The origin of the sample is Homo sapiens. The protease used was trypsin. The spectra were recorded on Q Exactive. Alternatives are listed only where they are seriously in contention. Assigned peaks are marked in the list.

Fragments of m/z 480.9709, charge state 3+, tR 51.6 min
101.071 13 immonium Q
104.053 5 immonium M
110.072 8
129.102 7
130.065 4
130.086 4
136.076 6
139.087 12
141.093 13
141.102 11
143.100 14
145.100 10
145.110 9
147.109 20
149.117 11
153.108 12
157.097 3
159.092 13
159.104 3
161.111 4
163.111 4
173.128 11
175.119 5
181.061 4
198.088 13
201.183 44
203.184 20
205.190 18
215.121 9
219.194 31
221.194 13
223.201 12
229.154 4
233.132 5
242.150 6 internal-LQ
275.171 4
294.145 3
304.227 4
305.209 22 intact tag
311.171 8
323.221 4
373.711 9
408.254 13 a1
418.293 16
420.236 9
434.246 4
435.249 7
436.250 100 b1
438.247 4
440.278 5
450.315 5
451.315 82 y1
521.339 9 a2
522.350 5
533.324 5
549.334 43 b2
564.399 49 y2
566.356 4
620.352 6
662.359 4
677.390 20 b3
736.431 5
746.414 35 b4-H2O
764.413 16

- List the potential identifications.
  (itraq8)-MLQSIIK(itraq8) (0.90) / (itraq8)-MLQSLLK(itraq8) (0.10)
These differ only by I and L, which have the same mass.

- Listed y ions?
  y1 and y2.

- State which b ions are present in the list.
  b1, b2 and b3.

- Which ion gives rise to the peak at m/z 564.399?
  It is y2 at m/z 564.399: the last 2 residues (IK), charge 1+.

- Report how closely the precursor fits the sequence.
  The calculated m/z equals 480.9738; accordingly, the error equals -6.0 ppm.